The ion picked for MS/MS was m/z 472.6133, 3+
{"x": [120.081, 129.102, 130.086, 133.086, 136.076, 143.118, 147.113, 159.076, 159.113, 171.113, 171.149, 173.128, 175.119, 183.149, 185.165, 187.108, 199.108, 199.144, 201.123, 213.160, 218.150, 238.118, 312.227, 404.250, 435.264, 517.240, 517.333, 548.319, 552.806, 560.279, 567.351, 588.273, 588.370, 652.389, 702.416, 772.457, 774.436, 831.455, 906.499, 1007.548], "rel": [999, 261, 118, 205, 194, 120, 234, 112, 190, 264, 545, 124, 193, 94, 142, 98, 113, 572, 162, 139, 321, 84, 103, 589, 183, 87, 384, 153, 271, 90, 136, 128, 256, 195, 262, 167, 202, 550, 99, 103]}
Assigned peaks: 120.081 immonium F | 129.102 y1-H2O | 130.086 y1-NH3 | 143.118 int VA-CO | 147.113 y1 | 159.076 int TG | 159.113 y3²⁺ | 171.113 int VA | 171.149 a2 | 185.165 int VL-CO | 187.108 int SV | 199.108 int PT | 199.144 b2 | 201.123 y2-NH3 | 213.160 int VL | 218.150 y2 | 312.227 b3 | 404.250 y4 | 517.240 int PTGFN | 517.333 y5 | 552.806 y11²⁺ | 567.351 b6 | 588.273 int PTGFNA | 588.370 y6 | 702.416 y7 | 906.499 y9 | 1007.548 y10
Shortlist:
#1 VVLPTGFNAISVAK, almost certain, 99%
Mods: none
Formula: C66H110N16O18
Intensity explained: 74%
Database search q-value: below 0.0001

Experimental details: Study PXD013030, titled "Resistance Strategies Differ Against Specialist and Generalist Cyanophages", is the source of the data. Sample conditions: organism: Synechococcus; treatment: uninfected. Protein cleavage by trypsin. Setup: Q Exactive, HCD.